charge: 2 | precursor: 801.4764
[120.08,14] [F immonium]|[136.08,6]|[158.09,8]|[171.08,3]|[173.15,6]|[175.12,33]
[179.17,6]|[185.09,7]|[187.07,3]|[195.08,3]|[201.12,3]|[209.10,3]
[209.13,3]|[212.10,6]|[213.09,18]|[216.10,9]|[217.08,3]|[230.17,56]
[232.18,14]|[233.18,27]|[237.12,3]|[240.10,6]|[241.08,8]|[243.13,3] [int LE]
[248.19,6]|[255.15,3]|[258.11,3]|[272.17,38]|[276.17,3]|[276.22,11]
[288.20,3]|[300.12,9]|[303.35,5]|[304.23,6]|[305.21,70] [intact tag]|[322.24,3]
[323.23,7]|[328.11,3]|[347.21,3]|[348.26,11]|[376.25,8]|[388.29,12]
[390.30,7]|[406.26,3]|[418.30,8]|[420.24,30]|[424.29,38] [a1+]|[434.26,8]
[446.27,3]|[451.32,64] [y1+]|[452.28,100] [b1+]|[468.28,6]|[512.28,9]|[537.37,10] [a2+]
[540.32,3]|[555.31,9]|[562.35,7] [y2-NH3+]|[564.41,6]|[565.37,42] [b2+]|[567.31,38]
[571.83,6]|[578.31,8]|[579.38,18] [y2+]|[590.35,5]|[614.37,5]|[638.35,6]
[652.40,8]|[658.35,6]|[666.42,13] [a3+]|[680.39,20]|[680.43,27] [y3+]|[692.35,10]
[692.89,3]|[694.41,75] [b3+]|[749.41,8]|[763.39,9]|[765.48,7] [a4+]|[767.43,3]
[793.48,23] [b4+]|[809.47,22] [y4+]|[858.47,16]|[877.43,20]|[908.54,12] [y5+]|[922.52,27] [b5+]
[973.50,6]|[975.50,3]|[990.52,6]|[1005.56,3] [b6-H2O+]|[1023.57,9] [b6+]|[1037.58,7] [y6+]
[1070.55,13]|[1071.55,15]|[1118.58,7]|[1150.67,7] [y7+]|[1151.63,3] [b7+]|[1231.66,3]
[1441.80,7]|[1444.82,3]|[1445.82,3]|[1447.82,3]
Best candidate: [TMTpro]-FLEVETQK[TMTpro]
Conf.: possible
Could also be: [TMTpro]-FIEVETQK[TMTpro] [possible]
I/L variants: identical fragment masses.
Neutral mass: 1600.938 Da

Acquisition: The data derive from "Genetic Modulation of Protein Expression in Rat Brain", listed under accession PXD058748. Source species: Rattus norvegicus. Brain proteomes of two parental rat strains and 29 HXB/BXH recombinant inbred strains were profiled by TMT-based proteomics to map genetic regulation of protein expression. Runs are fractions of pooled TMT-labelled samples, so individual strains are mixed within each run. The digest was prepared with trypsin. Peptides were fragmented with HCD and the spectra were recorded on Orbitrap Fusion.